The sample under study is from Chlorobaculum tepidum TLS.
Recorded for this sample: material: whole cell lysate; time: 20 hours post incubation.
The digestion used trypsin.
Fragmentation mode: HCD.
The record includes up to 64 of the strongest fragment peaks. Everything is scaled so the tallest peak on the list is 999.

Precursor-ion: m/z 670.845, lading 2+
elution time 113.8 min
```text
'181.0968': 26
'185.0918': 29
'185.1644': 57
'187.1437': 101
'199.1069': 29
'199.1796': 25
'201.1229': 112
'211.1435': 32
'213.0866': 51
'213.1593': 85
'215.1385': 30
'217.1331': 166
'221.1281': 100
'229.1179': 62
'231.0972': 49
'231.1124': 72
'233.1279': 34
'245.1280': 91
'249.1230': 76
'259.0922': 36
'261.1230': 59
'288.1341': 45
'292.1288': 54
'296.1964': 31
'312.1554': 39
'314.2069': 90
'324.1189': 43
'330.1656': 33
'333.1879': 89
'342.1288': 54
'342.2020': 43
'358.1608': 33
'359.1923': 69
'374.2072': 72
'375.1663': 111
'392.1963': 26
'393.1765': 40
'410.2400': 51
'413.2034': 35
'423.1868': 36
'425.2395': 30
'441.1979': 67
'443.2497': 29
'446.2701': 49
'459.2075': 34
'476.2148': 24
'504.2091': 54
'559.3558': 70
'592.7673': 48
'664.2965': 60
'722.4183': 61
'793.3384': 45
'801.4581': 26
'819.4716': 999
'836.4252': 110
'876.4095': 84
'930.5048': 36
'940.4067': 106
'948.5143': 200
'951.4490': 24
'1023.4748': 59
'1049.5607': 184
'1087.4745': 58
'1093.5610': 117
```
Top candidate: SGFTEPYLISAR (confidence 0.99)
Mods: none
Molecular formula: C61H93N15O19
Theoretical neutral mass: 1339.6772 Da
Matched intensity: 57%
Protein match: GTPase Der (der, Q8KBK3)
Location: 137-148
Species: Chlorobaculum tepidum
Precursor neutral mass: 1339.675 Da
Residues the ladder does not order: S1-F3, S10-R12
Labelled peaks:
y7	819.4716
y8	948.5143
y9	1049.5607
int(IS)	201.1229
b4-H2O	375.1663
int(FT-CO)	221.1281
int(LIS)	314.2069
y3	333.1879
int(FT)	249.1230
int(FT-H2O)	231.1124
int(PYL)	374.2072
y5	559.3558
y6	722.4183
int(PY)	261.1230
b3	292.1288
b5-H2O	504.2091
y7(2+)	410.2400
int(TE-H2O)	213.0866
y4	446.2701
int(TE)	231.0972
b4	393.1765
y8-H2O	930.5048
int(PY-CO)	233.1279
int(LIS-H2O)	296.1964
y7-H2O	801.4581